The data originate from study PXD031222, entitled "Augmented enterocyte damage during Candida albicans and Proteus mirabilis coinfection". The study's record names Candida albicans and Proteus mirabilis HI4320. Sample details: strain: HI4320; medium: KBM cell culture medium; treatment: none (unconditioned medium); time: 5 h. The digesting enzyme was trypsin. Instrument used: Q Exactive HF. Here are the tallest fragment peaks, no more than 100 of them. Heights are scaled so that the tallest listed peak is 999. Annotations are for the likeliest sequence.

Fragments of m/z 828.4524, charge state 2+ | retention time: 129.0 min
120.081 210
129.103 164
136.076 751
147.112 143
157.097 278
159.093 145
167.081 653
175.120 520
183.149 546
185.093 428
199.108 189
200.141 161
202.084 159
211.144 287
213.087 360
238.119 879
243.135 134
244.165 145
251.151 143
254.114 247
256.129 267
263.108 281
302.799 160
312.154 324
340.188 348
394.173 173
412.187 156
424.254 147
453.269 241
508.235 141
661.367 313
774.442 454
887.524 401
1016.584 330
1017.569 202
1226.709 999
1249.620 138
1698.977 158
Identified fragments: 1226.709: y11, 238.119: internal-PSA-H2O, 175.120: y1, 774.442: y7, 887.524: y8, 340.188: internal-PIE, 1016.584: y9, 661.367: y6, 256.129: internal-PSA, 254.114: b3-H2O, 453.269: internal-PIEI, 412.187: b5-H2O
Assignment: SSPSAPIEIISQSIAR (prob. 0.90)
Modified residues: none
Calculated mass: 1654.8890 Da
Bond coverage: 6 of 15
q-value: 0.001
Protein: Transcriptional regulator (PMI1700, B4EYZ7)
Taxon: Proteus mirabilis
Neutral mass: 1654.890 Da